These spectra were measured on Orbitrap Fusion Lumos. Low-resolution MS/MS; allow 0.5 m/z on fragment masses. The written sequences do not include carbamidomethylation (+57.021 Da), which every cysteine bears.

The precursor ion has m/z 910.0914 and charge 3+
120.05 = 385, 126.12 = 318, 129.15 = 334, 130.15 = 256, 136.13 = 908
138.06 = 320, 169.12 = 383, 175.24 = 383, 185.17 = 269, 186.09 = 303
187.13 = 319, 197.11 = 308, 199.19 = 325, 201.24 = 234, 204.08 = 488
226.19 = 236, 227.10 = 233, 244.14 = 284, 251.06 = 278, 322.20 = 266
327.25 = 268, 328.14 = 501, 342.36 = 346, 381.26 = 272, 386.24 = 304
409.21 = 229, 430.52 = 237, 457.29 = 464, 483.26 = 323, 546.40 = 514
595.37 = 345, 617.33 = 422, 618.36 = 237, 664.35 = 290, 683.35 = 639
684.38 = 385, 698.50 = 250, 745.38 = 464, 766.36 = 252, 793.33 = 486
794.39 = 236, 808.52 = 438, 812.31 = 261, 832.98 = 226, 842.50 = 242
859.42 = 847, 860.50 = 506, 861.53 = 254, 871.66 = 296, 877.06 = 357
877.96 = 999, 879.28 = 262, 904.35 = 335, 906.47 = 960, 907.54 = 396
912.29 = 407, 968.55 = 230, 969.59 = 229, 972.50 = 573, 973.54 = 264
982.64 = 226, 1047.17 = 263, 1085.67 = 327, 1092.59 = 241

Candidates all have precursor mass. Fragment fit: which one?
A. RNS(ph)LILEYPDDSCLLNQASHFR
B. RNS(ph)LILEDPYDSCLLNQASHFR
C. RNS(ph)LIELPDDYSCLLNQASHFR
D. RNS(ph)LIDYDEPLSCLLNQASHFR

Option C. Series b and y, matched ions: 15 for A, 15 for B, 17 for C and 13 for D.

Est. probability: 99%
Fragment assignments: 120.05: imm. F, 129.15: a(1), 136.13: imm. Y, 175.24: y(1), 322.20: y(2), 546.40: y(4), 617.33: y(5), 664.35: b(5), 745.38: y(6), 793.33: b(6), 794.39: b(6) 13C, 808.52: b(7)-H3PO4, 859.42: y(7), 860.50: y(7) 13C, 877.06: p-H3PO4+++, 879.28: b(14)++, 904.35: p-H2O+++, 906.47: b(7), 907.54: b(7) 13C, 912.29: y(15)++, 968.55: y(16)++, 972.50: y(8), 973.54: y(8) 13C, 1085.67: y(9)